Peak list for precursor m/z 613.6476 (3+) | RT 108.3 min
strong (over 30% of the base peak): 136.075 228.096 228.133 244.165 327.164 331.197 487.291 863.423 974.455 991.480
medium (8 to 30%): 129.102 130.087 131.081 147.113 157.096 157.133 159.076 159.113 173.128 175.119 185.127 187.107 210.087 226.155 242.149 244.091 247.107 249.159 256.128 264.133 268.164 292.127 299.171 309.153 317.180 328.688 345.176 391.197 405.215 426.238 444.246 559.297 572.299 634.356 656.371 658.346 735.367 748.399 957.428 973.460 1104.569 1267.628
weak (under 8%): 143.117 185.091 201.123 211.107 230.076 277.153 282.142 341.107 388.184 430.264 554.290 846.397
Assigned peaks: y1 at 147.113; y2 at 244.165; y3 at 331.197; y4 at 430.264; y5 at 487.291; y6 at 634.356; y7 at 748.399; y8 at 863.423; y9 at 991.480; y10 at 1104.569; y11 at 1267.628; b2 at 159.076; b4 at 345.176; b5 at 444.246; b6 at 572.299; b7 at 735.367; y1-H2O at 129.102; y1-NH3 at 130.087; y2-H2O at 226.155; y3-H2O 2+ at 157.096; y8-NH3 at 846.397; y9-NH3 at 974.455; b3-H2O at 228.096; b4-H2O at 327.164; b5-H2O at 426.238; b6-H2O at 554.290; a2 at 131.081; a4 at 317.180; internal SV-CO at 159.113; internal SP at 185.091; internal SV at 187.107; internal VQ at 228.133; internal DN at 230.076; internal LQ at 242.149; internal QD at 244.091; internal YL-CO at 249.159; internal QY-CO at 264.133; internal YL at 277.153; internal QY at 292.127; internal VQY at 391.197; internal QYL at 405.215; imm Y at 136.075
Shortlist:
1. ASSVVQYLQDNFGVSPK | near certain, 99%
Modifications: none
Precursor error: -0.0 ppm
Explained intensity: 80%
Order not shown by the fragments: A1-S2, S3-V4

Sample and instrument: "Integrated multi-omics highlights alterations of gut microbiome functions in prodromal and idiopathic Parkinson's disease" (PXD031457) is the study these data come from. The sample: organism: human gut metagenome; material: feces. Enzyme used for proteolysis: trypsin. Measured on Q Exactive HF.